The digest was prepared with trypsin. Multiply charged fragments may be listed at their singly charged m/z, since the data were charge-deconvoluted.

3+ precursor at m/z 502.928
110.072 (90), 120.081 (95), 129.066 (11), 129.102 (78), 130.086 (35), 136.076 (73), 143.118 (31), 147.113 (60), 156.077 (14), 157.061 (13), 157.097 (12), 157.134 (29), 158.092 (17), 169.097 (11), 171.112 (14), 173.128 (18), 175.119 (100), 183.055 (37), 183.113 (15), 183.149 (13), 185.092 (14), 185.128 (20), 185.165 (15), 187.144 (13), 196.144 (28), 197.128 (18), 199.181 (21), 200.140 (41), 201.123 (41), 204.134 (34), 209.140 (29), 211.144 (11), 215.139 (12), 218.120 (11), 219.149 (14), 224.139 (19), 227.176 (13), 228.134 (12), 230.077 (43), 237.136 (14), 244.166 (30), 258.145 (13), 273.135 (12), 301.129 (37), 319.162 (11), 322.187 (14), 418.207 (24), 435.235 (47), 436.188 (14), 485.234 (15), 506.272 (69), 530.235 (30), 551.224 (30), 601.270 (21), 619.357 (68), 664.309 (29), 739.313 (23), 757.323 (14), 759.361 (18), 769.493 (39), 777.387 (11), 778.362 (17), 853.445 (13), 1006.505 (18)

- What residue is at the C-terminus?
  It is arginine (R).

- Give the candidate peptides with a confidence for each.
  * HYTQASSLLAPYR | confident, 99%

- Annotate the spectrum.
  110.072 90 immonium H
120.081 95 ?
129.066 11 ?
129.102 78 ?
130.086 35 ?
136.076 73 immonium Y
143.118 31 ?
147.113 60 ?
156.077 14 ?
157.061 13 ?
157.097 12 ?
157.134 29 ?
158.092 17 y1-NH3
169.097 11 ?
171.112 14 ?
173.128 18 ?
175.119 100 y1
183.055 37 ?
183.113 15 ?
183.149 13 ?
185.092 14 ?
185.128 20 ?
185.165 15 ?
187.144 13 ?
196.144 28 ?
197.128 18 ?
199.181 21 ?
200.140 41 ?
201.123 41 ?
204.134 34 ?
209.140 29 ?
211.144 11 ?
215.139 12 ?
218.120 11 y3++
219.149 14 ?
224.139 19 ?
227.176 13 ?
228.134 12 ?
230.077 43 ?
237.136 14 ?
244.166 30 ?
258.145 13 ?
273.135 12 a2
301.129 37 b2
319.162 11 ?
322.187 14 ?
418.207 24 y3-NH3
435.235 47 y3
436.188 14 ?
485.234 15 ?
506.272 69 y4
530.235 30 b4
551.224 30 ?
601.270 21 b5
619.357 68 y5
664.309 29 ?
739.313 23 ?
757.323 14 b7-H2O
759.361 18 ?
769.493 39 ?
777.387 11 ?
778.362 17 ?
853.445 13 ?
1006.505 18 ?